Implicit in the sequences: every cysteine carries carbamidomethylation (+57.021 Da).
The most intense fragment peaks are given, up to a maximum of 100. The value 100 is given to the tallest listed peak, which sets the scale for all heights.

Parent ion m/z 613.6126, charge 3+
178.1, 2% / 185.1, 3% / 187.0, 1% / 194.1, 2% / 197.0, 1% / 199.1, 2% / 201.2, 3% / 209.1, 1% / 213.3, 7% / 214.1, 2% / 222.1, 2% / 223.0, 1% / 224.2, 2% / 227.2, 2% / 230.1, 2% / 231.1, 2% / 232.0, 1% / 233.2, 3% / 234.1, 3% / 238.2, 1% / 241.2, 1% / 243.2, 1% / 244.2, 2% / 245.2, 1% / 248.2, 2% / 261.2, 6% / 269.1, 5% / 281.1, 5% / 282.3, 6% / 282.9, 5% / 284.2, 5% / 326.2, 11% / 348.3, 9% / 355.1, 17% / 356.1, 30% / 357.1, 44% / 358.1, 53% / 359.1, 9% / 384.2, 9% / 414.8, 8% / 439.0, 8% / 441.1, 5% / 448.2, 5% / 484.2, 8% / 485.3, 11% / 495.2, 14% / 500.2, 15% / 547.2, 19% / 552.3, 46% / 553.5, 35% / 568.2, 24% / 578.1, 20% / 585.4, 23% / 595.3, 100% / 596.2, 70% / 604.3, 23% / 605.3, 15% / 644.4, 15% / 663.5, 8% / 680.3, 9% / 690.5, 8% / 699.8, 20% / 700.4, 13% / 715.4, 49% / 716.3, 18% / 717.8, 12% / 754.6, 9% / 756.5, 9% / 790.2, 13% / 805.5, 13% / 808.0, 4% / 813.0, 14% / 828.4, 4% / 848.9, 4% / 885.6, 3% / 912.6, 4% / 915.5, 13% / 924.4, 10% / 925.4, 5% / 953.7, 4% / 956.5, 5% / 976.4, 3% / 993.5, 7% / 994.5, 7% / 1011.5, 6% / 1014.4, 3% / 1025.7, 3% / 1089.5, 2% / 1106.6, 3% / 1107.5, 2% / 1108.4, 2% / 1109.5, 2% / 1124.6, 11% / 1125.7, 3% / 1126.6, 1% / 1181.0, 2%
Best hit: ETNGYDPFSIYGFSNK
Reliability: 99%
Other candidates: n/a
PTMs: none
Molecular formula: C84H115N19O28
Calculated monoisotopic mass: 1837.8159 Da
Bond coverage: 8 of 15
Protein match: SWI/SNF chromatin-remodeling complex subunit SNF5 (SNF5, P18480)
Observed mass: 1837.816 Da
Stretches of unproven order: E1-D6, P7-F8, N15-K16
Labelled peaks: 261.2 y2; 348.3 y3; 495.2 y4; 248.2 y4^2; 552.3 y5; 715.4 y6; 358.1 y6^2; 828.4 y7; 414.8 y7^2; 915.5 y8; 680.3 b6; 924.4 b8; 1011.5 b9; 1124.6 b10; 644.4 b11^2; 790.2 b14^2; 244.2 y2-NH3; 384.2 b4-H2O; 547.2 b5-H2O; 716.3 y6+i; 925.4 b8+i; 1125.7 b10+i

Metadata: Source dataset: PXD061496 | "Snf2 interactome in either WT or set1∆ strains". This one is from Saccharomyces cerevisiae. Sample conditions: material: Snf2-GFP affinity purification; extract: GFP nanobody pull-down, in-gel trypsin digest. Protease: trypsin. Mass spectrometer used: Orbitrap Fusion. Fragment tolerance: 0.5 m/z.